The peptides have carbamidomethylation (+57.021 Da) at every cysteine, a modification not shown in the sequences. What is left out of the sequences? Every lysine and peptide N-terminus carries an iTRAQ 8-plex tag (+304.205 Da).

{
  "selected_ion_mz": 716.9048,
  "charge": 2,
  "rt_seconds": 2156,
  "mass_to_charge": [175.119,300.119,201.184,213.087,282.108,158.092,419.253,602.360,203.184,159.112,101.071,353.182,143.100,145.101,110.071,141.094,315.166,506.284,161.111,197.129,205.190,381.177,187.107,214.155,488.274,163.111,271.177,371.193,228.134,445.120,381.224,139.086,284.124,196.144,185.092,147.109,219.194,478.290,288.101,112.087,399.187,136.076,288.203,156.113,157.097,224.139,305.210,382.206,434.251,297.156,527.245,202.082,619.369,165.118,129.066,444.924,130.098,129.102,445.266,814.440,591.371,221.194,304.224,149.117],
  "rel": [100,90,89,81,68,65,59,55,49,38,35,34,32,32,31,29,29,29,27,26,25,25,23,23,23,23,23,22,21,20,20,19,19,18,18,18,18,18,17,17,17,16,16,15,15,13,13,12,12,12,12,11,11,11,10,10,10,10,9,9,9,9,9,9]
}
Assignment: NSLPDSVQIR
Match probability: 99%
Next best: nothing close
Modifications: only the fixed ones; Elemental formula: C54[13C]7H105N18[15N]O20; Monoisotopic mass: 1431.7988 Da; Intensity explained: 42%; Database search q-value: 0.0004; Measured neutral mass: 1431.795 Da; Order taken from the database: P4-D5, S6-Q8
Marked peaks: 175.12 [y1], 288.20 [y2], 602.36 [y5], 814.44 [y7], 419.25 [b1], 506.28 [b2], 619.37 [b3], 158.09 [y1-NH3], 271.18 [y2-NH3], 488.27 [b2-H2O], 478.29 [a2], 591.37 [a3], 282.11 [PDS-H2O internal], 297.16 [SVQ-H2O internal], 300.12 [PDS internal], 315.17 [SVQ internal], 399.19 [PDSV internal], 527.25 [PDSVQ internal], 101.07 [immonium Q], 112.09 [immonium R-NH3], 305.21 [whole tag]

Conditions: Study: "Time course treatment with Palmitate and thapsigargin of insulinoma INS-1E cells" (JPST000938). The sample under study is from Rattus rattus. Recorded for this sample: material: INS-1E insulinoma cells; strain: INS-1E. Proteins were digested with trypsin. Spectra from LTQ Orbitrap Velos, fragmentation method HCD.